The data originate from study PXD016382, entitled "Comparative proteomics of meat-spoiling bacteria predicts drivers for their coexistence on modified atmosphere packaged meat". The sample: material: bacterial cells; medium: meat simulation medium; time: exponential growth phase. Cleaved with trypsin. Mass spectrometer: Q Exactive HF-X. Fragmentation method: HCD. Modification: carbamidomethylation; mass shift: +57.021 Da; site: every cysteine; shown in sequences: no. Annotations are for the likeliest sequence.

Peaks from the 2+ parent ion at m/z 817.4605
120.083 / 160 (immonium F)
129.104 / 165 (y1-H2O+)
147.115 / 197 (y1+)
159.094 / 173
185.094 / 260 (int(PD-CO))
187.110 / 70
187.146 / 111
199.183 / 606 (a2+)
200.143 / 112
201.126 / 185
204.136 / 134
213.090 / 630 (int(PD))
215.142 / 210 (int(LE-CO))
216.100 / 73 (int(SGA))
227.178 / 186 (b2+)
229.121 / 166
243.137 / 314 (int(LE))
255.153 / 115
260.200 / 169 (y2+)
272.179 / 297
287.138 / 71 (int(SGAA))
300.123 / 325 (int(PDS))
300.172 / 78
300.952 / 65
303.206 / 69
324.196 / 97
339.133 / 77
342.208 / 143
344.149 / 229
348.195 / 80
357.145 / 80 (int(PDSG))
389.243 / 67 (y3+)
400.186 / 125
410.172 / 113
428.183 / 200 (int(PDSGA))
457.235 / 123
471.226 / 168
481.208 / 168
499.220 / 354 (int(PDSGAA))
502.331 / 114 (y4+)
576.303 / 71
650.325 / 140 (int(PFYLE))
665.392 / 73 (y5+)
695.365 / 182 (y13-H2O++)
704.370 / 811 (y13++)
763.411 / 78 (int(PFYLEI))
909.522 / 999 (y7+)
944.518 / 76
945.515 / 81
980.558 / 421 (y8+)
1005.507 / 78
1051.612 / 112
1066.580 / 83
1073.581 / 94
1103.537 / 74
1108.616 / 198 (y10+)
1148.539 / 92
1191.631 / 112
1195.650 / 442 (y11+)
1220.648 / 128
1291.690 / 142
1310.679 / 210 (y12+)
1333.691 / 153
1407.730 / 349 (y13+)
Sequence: LIPDSGAAPFYLEIK, confident
Mods: none | Monoisotopic mass: 1632.8763 Da | Matched intensity: 66% | Protein's organism: Carnobacterium maltaromaticum
Further peaks fit a co-eluting peptide: DIDVTTSNLVDISNK [z=2] - b2+ 229.121, b3+ 344.149, y3+ 348.195, y5+ 576.303, y11+ 1191.631